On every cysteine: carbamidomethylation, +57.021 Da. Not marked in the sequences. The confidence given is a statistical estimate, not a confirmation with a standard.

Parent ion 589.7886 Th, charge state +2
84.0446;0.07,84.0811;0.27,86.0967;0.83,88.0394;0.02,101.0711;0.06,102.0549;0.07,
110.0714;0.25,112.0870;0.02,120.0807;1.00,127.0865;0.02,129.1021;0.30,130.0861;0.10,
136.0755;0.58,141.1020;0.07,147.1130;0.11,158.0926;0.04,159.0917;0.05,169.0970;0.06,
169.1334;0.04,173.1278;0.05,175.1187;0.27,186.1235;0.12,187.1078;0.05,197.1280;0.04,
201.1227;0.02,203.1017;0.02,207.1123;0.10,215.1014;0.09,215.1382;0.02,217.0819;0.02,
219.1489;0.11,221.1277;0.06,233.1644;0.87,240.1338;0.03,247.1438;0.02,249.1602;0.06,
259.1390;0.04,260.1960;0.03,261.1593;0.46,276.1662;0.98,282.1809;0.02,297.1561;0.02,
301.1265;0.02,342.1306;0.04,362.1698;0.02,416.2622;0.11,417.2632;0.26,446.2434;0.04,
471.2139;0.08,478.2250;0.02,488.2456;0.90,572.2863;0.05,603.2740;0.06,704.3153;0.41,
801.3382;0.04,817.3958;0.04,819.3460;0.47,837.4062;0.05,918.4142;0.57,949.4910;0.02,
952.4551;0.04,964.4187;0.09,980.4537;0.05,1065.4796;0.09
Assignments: 175.1187 -> y1; 276.1662 -> y2; 488.2456 -> y4; 603.2740 -> y5; 704.3153 -> y6; 819.3460 -> y7; 918.4142 -> y8; 1065.4796 -> y9; 261.1593 -> b2; 158.0926 -> y1-NH3; 259.1390 -> y2-NH3; 471.2139 -> y4-NH3; 801.3382 -> y7-H2O; 233.1644 -> a2; 187.1078 -> VD-CO internal; 215.1014 -> VD internal; 217.0819 -> DT internal; 219.1489 -> FV-CO internal; 247.1438 -> FV internal; 362.1698 -> FVD internal; 86.0967 -> imm L/I; 88.0394 -> imm D; 112.0870 -> imm R-NH3; 120.0807 -> imm F
Proposed peptide: LFVDTDPDTR
Certainty: confident, 99%
Mods: none | Elemental formula: C51H79N13O19 | Theoretical neutral mass: 1177.5615 Da | Mass error: +1.0 ppm | Explained intensity: 68% | Backbone bonds with an ion: 8 of 9 | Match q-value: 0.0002 | Protein match: uridine/cytidine kinase (MEDL_49020, A0A8S3TYV2) | Residues: 156-165 | Order not fixed by the main ion series: P7-D8

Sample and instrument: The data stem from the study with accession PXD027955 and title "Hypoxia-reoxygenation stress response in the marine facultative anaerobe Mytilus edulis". The sample was taken from Mytilus edulis. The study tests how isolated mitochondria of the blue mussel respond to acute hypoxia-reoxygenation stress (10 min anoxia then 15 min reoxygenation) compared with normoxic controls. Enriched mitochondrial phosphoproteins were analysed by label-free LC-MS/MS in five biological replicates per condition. The sample: material: digestive gland mitochondria; extract: phosphoprotein enrichment; treatment: hypoxia-reoxygenation (10 min anoxia, 15 min reoxygenation). Protein digestion was performed with trypsin. The measurements were made on Q Exactive.